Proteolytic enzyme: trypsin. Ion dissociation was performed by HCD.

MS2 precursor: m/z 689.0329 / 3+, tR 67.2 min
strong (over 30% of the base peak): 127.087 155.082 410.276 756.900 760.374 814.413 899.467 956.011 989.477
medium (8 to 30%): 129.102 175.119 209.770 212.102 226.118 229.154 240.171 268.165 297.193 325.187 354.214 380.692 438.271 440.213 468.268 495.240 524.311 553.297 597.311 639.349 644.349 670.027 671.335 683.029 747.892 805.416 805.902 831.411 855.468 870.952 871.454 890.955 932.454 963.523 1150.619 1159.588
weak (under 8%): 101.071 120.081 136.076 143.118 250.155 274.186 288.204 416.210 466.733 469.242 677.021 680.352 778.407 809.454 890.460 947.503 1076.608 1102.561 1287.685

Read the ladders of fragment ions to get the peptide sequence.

The precursor, m/z 689.0329 with charge state 3+, has neutral mass 2064.077 Da.

In the y series, reading runs from the C-terminus and begins at water plus a proton (19.018):
y1 175.119: +156.101 = R
y2 274.186: +99.067 = V
y4 468.268: +194.082 = a gap, perhaps G + H
y5 597.311: +129.043 = E
y6 760.374: +163.063 = Y
y7 831.411: +71.037 = A
y8 932.454: +101.043 = T
y9 989.477: +57.023 = G
y10 1102.561: +113.084 = L/I
y11 1159.588: +57.027 = G
y12 1287.685: +128.097 = K
Delta mass, final y ion to intact peptide (MH+): 777.40 = a gap, not read here

From the N-terminus, the b series, with one proton (1.007) as its origin:
b2 155.082: +154.075 = a gap, perhaps G + P
b3 268.165: +113.083 = L/I
b4 325.187: +57.022 = G
b5 438.271: +113.084 = L/I
b6 553.297: +115.026 = D
b8 778.407: +225.110 = a gap, perhaps P + Q
b10 963.523: +185.116 = a gap, perhaps G + K
b11 1076.608: +113.085 = L/I

These singly charged ions give only part of the sequence: {154.075}LGLD{225.110}KGLGTAYE{194.082}VR. Leu and Ile weigh the same, so both are written L.

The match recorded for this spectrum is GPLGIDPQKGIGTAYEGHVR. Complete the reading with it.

The gap of 154.075 is GP, calculated 154.074.
The gap of 225.110 is PQ, calculated 225.111.
The gap of 194.082 is GH, calculated 194.080.
Its calculated mass is 2064.075 Da, and the precursor gives 2064.077.

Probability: 0.99
Ion assignments: 101.071 immonium Q, 127.087 a2, 136.076 immonium Y, 155.082 b2, 175.119 y1, 226.118 PQ internal, 240.171 a3, 250.155 b3-H2O, 268.165 b3, 274.186 y2, 297.193 a4, 325.187 b4, 354.214 PQK internal, 380.692 y6 2+, 410.276 a5, 416.210 y7 2+, 438.271 b5, 466.733 y8 2+, 468.268 y4, 469.242 DPQK internal, 495.240 y9 2+, 553.297 b6, 597.311 y5, 644.349 y12 2+, 670.027 y19 3+, 683.029 precursor-H2O 3+, 747.892 y14-H2O 2+, 756.900 y14 2+, 760.374 y6, 778.407 b8, 805.416 y15-H2O 2+, 805.902 y15-NH3 2+, 814.413 y15 2+, 831.411 y7, 870.952 y16 2+, 871.454 y16 2+ isotope, 890.460 y17-H2O 2+, 890.955 y17-NH3 2+, 899.467 y17 2+, 932.454 y8, 947.503 y18-NH3 2+, 956.011 y18 2+, 963.523 b10, 989.477 y9, 1076.608 b11, 1102.561 y10, 1159.588 y11, 1287.685 y12